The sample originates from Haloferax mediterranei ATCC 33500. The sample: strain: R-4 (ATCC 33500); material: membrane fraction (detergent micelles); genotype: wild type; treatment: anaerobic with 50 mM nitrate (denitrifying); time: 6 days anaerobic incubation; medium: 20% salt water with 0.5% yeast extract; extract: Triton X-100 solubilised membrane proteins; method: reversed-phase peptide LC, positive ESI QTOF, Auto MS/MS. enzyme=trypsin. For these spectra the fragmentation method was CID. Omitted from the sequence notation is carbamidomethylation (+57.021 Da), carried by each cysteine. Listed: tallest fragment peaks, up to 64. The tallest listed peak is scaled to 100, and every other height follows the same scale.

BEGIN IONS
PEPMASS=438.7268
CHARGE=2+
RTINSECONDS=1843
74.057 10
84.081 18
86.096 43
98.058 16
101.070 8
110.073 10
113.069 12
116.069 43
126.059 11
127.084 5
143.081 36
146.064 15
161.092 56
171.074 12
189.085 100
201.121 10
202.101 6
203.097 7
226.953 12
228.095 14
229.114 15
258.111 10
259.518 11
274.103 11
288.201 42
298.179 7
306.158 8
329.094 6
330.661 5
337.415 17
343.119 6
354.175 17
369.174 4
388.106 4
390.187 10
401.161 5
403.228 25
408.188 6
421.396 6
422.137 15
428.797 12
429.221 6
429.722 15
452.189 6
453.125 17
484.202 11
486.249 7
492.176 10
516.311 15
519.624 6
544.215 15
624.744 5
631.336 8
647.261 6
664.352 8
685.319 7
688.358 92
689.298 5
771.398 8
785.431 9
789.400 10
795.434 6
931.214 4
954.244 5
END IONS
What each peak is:
* 288.201 = y2 +LR
* 403.228 = y3 +D
* 516.311 = y4 +L
* 631.336 = y5 +D
* 688.358 = y6 +G
* 789.400 = y7 +T
* 189.085 = b2 +ST
* 771.398 = y7-18
* 171.074 = b2-18
* 228.095 = b3-18
* 343.119 = b4-18
* 161.092 = a2
* 201.121 = int DL-28
* 229.114 = int DL
* 274.103 = int TGD
* 401.161 = int GDLD
* 86.096 = Imm-L/I
Putative peptide: STGDLDLR
Chance of being right: 0.99
Mods: none
Elemental formula: C35H61N11O15
Error: +4.8 ppm
Share of listed intensity explained: 49%
Backbone bonds with an ion: 6 of 7
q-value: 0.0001
Protein's organism: Haloferax mediterranei
Precursor neutral mass: 875.439 Da